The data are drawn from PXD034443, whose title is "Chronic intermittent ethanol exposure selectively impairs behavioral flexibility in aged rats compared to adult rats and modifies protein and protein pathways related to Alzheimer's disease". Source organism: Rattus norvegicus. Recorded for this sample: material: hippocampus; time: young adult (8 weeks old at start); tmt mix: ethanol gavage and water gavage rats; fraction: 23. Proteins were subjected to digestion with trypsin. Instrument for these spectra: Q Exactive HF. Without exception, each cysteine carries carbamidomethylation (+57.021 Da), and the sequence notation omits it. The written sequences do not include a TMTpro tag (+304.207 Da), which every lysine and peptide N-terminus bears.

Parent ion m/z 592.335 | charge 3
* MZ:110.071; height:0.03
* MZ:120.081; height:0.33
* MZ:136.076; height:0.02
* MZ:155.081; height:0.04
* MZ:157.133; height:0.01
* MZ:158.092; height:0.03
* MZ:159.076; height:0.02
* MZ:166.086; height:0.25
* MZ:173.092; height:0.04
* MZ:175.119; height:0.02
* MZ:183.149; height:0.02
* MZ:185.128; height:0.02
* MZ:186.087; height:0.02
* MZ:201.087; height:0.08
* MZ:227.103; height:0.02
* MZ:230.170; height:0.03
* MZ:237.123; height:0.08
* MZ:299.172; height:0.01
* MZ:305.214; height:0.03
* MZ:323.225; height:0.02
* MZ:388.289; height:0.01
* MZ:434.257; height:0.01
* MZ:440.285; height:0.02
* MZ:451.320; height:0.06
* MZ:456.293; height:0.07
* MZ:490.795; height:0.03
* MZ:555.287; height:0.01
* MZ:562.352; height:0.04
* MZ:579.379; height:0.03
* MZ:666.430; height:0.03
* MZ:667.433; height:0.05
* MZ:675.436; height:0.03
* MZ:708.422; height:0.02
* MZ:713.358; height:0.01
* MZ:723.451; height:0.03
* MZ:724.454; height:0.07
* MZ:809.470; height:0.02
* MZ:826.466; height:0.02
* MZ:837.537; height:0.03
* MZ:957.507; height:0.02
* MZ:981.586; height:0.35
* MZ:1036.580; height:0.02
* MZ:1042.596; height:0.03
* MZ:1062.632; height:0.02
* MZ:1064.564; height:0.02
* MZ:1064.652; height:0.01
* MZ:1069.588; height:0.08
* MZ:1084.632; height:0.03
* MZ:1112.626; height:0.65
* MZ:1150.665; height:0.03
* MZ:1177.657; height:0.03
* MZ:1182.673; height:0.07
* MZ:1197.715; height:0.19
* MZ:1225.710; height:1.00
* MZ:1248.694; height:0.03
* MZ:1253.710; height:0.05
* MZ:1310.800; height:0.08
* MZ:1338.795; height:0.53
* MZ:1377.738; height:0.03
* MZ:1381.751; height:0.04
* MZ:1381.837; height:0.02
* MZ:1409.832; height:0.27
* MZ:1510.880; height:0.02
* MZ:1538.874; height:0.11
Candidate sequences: {"EKDMLLAEAF": 0.99}
Modifications: only the fixed ones | Chemical formula: C68[13C]14H133N13[15N]4O23S | Intensity explained: 75% | Protein's organism: Rattus norvegicus | Observed mass: 1773.983 Da | Cleavage: one end was not made by the enzyme | Residues whose order the peaks leave open: K2-D3
Fragment matches: b(5) (1225.710), b(4) (1112.626), b(6) (1338.795), b(3) (981.586), imm. F (120.081), b(7) (1409.832), y(1) (166.086), a(5) (1197.715), b(8) (1538.874), y(2) (237.123), a(6) (1310.800), internal AE (201.087), internal AE-CO (173.092), cleaved tag (305.214), a(4) (1084.632), a(8) (1510.880), internal LA (185.128), a(7) (1381.837), internal LA-CO (157.133), b(1) (434.257)